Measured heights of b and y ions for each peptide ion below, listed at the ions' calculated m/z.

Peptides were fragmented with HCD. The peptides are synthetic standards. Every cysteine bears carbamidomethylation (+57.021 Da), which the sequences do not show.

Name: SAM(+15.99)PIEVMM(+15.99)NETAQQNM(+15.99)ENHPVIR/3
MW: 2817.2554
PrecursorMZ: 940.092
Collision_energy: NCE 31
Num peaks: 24
159.076 21 b2
175.119 31 y1
288.203 12 y2
306.112 37 b3
387.271 6 y3
484.324 100 y4
516.249 10 b5
621.383 22 y5
627.306 7 y10^2
735.426 10 y6
777.378 11 y13^2
841.899 6 y14^2
864.469 10 y7
972.439 8 y16^2
1011.504 5 y8
1037.959 21 y17^2
1087.493 13 y18^2
1125.547 12 y9
1152.014 24 y19^2
1208.556 7 y20^2
1253.606 13 y10
1257.083 35 y21^2
1381.664 9 y11
1553.749 8 y13

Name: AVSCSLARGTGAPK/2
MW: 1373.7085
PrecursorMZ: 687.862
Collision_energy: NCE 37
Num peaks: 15
147.113 39 y1
171.113 32 b2
244.166 100 y2
258.145 18 b3
372.224 6 y4
559.293 9 y11^2
602.809 28 y12^2
652.343 8 y13^2
757.432 21 y8
870.516 12 y9
957.548 19 y10
1060.520 16 b11
1117.578 11 y11
1131.557 48 b12
1204.610 87 y12

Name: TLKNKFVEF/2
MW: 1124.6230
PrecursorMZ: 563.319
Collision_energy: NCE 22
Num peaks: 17
166.086 11 y1
215.139 29 b2
295.129 19 y2
343.234 5 b3
394.197 5 y3
416.258 6 b7^2
456.253 75 y7^2
457.277 4 b4
480.779 100 b8^2
512.795 11 y8^2
585.372 9 b5
669.361 6 y5
732.440 9 b6
783.404 28 y6
831.509 52 b7
911.499 58 y7
960.551 15 b8

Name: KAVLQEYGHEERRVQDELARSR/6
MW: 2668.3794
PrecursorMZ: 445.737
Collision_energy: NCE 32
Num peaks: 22
175.119 26 y1
200.139 13 b2
262.151 9 y2
270.679 3 b5^2
299.208 100 b3
301.690 46 y5^2
366.212 73 y6^2
410.562 8 y10^3
412.292 71 b4
423.725 4 y7^2
462.596 35 y11^3
487.754 6 y8^2
505.610 17 y12^3
513.772 3 b9^2
537.289 16 y9^2
540.350 9 b5
548.624 4 y13^3
594.310 7 y14^3
608.655 7 b15^3
613.317 14 y15^3
667.672 5 y16^3
669.393 8 b6

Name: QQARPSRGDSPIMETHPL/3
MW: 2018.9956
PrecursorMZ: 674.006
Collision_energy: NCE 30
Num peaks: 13
229.155 100 y2
366.214 4 y3
498.752 19 b9^2
542.268 6 b10^2
647.337 4 b12^2
668.347 14 b6
712.857 6 b13^2
777.378 26 b14^2
827.902 38 b15^2
882.446 28 y16^2
896.431 79 b16^2
937.481 3 y8
996.497 3 b9

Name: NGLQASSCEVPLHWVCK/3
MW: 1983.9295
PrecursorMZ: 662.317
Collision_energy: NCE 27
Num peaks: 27
147.113 5 y1
172.072 31 b2
285.156 55 b3
307.143 13 y2
365.179 2 y5^2
406.212 6 y3
413.214 6 b4
470.247 15 y7^2
484.251 2 b5
519.781 9 y8^2
584.303 4 y9^2
592.291 12 y4
664.318 13 y10^2
707.834 20 y11^2
729.350 11 y5
751.350 66 y12^2
786.869 100 y13^2
850.898 62 y14^2
907.440 10 y15^2
935.951 7 y16^2
939.487 86 y7
947.389 2 b9
1038.555 11 y8
1167.598 6 y9
1327.629 2 y10
1414.661 2 y11
1501.693 5 y12

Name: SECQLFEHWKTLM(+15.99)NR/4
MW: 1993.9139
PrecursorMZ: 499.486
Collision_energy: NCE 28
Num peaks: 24
175.119 5 y1
217.082 28 b2
367.859 4 y8^3
377.113 2 b3
389.716 2 y6^2
410.873 1 y9^3
436.197 4 y3
459.896 10 y10^3
482.755 7 y7^2
497.591 15 y11^3
505.171 2 b4
540.277 6 y12^3
549.281 4 y4
551.285 14 y8^2
593.620 100 y13^3
615.806 10 y9^2
618.255 2 b5
636.635 4 y14^3
650.329 5 y5
689.340 23 y10^2
745.882 27 y11^2
778.424 4 y6
809.912 4 y12^2
964.503 1 y7

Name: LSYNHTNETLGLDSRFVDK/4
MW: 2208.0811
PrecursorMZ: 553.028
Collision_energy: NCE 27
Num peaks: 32
147.113 9 y1
201.123 16 b2
262.140 3 y2
376.208 20 y6^2
383.880 1 y10^3
433.722 1 y7^2
480.215 3 b8^2
490.264 3 y8^2
518.775 20 y9^2
530.738 4 b9^2
575.317 13 y10^2
577.960 8 y15^3
587.280 1 b10^2
615.289 1 b5
615.791 1 b11^2
615.974 11 y16^3
616.967 2 b16^3
625.841 8 y11^2
670.329 43 y17^3
688.332 3 b18^3
690.362 3 y12^2
699.340 100 y18^3
716.336 2 b6
747.383 8 y13^2
751.410 3 y6
797.907 8 y14^2
866.437 13 y7
923.458 3 y16^2
959.422 3 b8
1036.542 6 y9
1060.469 2 b9
1149.626 1 y10

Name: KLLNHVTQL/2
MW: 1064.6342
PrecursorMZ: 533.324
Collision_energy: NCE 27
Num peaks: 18
132.102 11 y1
242.186 7 b2
260.160 29 y2
353.224 5 b6^2
355.270 7 b3
361.208 29 y3
403.748 14 b7^2
460.277 4 y4
467.777 100 b8^2
469.313 4 b4
597.336 13 y5
606.372 20 b5
705.441 47 b6
711.378 12 y6
806.488 44 b7
824.462 26 y7
934.547 11 b8
937.547 22 y8

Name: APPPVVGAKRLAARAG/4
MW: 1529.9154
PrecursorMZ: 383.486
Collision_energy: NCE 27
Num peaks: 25
147.076 1 y2
169.097 6 b2
266.150 1 b3
303.178 1 y3
305.195 1 y9^3
324.202 1 y10^3
357.224 1 y11^3
357.722 1 y7^2
363.203 1 b4
374.215 1 y4
390.247 1 y12^3
421.770 1 y8^2
422.598 24 y13^3
445.252 1 y5
454.949 100 y14^3
457.288 2 y9^2
462.271 2 b5
485.799 17 y10^2
487.300 7 y15^3
487.301 7 b10^2
535.333 14 y11^2
558.336 1 y6
584.867 7 y12^2
633.394 29 y13^2
681.920 2 y14^2

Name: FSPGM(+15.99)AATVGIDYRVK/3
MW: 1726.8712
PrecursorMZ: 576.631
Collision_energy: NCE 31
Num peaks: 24
147.113 8 y1
235.108 38 b2
246.181 2 y2
283.176 14 y4^2
340.690 8 y5^2
397.232 11 y6^2
402.282 5 y3
425.743 30 y7^2
475.277 13 y8^2
525.801 4 y9^2
561.319 8 y10^2
565.346 57 y4
596.838 18 y11^2
670.356 13 y12^2
680.373 72 y5
698.866 36 y13^2
747.393 100 y14^2
790.909 8 y15^2
793.457 15 y6
850.478 87 y7
949.547 20 y8
1050.594 23 y9
1121.631 7 y10
1192.668 8 y11